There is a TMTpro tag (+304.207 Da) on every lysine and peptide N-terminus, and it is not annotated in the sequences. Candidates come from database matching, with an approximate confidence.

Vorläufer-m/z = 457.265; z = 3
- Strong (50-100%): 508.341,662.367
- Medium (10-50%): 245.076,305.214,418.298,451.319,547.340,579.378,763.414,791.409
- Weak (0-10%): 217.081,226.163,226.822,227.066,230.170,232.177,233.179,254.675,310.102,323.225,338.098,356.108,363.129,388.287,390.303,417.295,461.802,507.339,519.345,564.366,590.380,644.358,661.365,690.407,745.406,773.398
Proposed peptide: LEDEAGK
Match confidence: 99%
PTMs: only the fixed ones
Chemical formula: C47[13C]14H102N10[15N]4O20
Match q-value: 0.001
Taxon: Bdellovibrio bacteriovorus
Measured neutral mass: 1368.773 Da
Residues the ladder does not order: none
Matched peaks: 217.081 (internal-ED-CO); 226.163 (y1++); 227.066 (internal-ED-H2O); 245.076 (internal-ED); 254.675 (y2++); 305.214 (tag ion); 390.303 (a1); 418.298 (b1); 451.319 (y1); 508.341 (y2); 519.345 (a2); 547.340 (b2); 579.378 (y3); 644.358 (b3-H2O); 662.367 (b3); 690.407 (y4-H2O); 763.414 (a4); 773.398 (b4-H2O); 791.409 (b4)

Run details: This sample is of Bdellovibrio bacteriovorus HD100 origin. Sample conditions: strain: HD100 and K-12 MG1655; material: cell pellet; genotype: wild type; medium: Ca/HEPES buffer. Peptides were produced with trypsin as the protease. Instrument: Orbitrap Fusion Lumos.